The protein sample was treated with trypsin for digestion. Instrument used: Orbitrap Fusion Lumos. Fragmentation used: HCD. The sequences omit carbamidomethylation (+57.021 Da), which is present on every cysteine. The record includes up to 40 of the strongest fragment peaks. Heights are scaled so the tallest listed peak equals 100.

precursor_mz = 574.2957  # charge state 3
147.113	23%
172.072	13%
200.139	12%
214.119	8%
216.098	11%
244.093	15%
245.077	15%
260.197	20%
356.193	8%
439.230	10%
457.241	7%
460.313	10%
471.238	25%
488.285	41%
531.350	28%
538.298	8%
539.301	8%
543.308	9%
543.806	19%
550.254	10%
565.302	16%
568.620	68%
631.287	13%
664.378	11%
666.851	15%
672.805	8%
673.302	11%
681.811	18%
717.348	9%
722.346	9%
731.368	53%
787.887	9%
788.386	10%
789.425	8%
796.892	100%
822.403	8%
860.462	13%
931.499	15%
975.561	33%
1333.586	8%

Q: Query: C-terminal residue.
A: K (lysine).

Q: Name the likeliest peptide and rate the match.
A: KMESRGPLSCDTVLK
ID confidence: 99%

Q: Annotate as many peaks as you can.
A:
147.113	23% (y(1))
172.072	13% (unassigned)
200.139	12% (unassigned)
214.119	8% (unassigned)
216.098	11% (unassigned)
244.093	15% (unassigned)
245.077	15% (unassigned)
260.197	20% (y(2))
356.193	8% (unassigned)
439.230	10% (unassigned)
457.241	7% (unassigned)
460.313	10% (y(4))
471.238	25% (unassigned)
488.285	41% (unassigned)
531.350	28% (unassigned)
538.298	8% (unassigned)
539.301	8% (unassigned)
543.308	9% (unassigned)
543.806	19% (unassigned)
550.254	10% (unassigned)
565.302	16% (unassigned)
568.620	68% (precursor-NH3^3)
631.287	13% (b(11)^2)
664.378	11% (unassigned)
666.851	15% (y(12)^2)
672.805	8% (b(12)-H2O^2)
673.302	11% (b(12)-NH3^2)
681.811	18% (b(12)^2)
717.348	9% (unassigned)
722.346	9% (b(13)-H2O^2)
731.368	53% (y(13)^2)
787.887	9% (b(14)^2)
788.386	10% (y(14)-NH3^2)
789.425	8% (unassigned)
796.892	100% (y(14)^2)
822.403	8% (y(7))
860.462	13% (unassigned)
931.499	15% (unassigned)
975.561	33% (unassigned)
1333.586	8% (unassigned)

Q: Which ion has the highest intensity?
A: The m/z 796.892 peak is y(14)^2, meaning the last 14 residues (MESRGPLSCDTVLK), charge 2+.

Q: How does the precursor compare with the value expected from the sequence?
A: Compared with the calculated m/z (574.2955), the error amounts to +0.3 ppm.

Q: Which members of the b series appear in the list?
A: b11, b12 and b14.

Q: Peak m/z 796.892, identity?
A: The peak at m/z 796.892 comes from y(14)^2, that is, the last 14 residues (MESRGPLSCDTVLK), charge 2+.